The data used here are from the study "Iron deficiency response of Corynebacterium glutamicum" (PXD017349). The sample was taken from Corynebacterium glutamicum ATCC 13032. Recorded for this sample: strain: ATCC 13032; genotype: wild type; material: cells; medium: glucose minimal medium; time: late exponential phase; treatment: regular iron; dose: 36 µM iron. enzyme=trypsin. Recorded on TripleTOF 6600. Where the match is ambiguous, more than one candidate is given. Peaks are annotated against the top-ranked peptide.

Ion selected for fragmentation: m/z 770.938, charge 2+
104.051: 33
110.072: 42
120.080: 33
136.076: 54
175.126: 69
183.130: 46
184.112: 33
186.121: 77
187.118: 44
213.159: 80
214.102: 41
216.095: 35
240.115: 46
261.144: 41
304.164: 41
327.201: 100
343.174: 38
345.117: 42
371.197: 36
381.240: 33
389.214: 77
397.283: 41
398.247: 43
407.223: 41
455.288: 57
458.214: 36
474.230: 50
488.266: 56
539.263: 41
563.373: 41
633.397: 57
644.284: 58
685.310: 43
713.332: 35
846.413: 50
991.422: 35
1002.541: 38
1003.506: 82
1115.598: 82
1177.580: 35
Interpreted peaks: 213.159 -> b2 | 327.201 -> b3 | 1002.541 -> y10 | 1115.598 -> y11
Peptide call: VLNVIGVGETLEAAR
Certainty: probable, 90%
Chemical formula: C67H117N19O22; Organism: Corynebacterium glutamicum; Precursor neutral mass: 1539.861 Da; Residues the ladder does not order: V1-L2, G6-R15